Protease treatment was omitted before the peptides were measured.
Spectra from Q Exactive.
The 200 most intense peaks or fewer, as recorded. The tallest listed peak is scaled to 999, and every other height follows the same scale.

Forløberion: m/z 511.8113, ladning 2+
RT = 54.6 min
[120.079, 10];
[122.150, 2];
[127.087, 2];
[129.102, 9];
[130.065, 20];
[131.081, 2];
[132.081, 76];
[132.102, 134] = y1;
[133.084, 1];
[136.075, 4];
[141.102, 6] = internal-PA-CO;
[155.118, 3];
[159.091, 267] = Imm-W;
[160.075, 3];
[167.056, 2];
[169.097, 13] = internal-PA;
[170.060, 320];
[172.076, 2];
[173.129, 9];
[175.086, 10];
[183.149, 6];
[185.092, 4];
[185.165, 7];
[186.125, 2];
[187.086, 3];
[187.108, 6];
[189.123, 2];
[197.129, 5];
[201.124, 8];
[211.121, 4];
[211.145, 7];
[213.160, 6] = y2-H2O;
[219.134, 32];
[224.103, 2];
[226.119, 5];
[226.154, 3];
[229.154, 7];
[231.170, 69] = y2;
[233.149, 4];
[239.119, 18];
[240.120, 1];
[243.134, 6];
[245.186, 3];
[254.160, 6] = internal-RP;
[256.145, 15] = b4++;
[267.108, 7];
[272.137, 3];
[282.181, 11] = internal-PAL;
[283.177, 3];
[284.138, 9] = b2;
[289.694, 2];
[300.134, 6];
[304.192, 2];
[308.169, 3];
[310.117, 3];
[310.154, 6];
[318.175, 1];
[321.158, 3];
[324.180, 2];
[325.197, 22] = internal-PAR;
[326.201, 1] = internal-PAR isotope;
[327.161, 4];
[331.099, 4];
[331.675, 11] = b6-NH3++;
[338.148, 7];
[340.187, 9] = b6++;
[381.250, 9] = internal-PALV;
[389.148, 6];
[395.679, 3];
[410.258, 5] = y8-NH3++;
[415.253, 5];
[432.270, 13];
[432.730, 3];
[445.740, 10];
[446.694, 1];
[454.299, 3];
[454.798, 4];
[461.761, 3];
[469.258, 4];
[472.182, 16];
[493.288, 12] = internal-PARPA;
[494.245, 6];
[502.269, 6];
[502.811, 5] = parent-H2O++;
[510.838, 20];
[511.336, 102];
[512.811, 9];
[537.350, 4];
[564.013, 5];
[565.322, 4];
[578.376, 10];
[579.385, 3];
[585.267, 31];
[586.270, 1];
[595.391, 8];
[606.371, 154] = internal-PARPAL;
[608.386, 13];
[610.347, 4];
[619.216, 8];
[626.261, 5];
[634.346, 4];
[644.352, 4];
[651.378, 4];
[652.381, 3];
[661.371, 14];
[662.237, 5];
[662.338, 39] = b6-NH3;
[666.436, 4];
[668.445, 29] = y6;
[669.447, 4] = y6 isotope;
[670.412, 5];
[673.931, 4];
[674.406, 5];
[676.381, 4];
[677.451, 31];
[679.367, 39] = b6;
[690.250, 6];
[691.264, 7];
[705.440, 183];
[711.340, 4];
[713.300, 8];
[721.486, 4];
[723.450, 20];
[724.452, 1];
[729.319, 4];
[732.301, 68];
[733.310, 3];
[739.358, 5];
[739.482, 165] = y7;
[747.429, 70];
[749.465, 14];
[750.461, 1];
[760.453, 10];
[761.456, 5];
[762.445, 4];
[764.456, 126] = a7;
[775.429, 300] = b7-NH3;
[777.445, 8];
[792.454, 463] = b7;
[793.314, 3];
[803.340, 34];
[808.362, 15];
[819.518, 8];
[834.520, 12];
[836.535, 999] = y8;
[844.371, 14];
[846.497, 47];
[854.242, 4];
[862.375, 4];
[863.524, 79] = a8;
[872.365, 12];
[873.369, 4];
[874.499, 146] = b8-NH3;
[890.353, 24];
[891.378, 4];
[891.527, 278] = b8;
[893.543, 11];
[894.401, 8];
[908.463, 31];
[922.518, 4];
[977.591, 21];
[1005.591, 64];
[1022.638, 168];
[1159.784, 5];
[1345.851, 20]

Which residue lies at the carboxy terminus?
Leucine or isoleucine [L/I].

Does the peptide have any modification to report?
No.

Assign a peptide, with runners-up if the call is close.
WPARPALVL 99%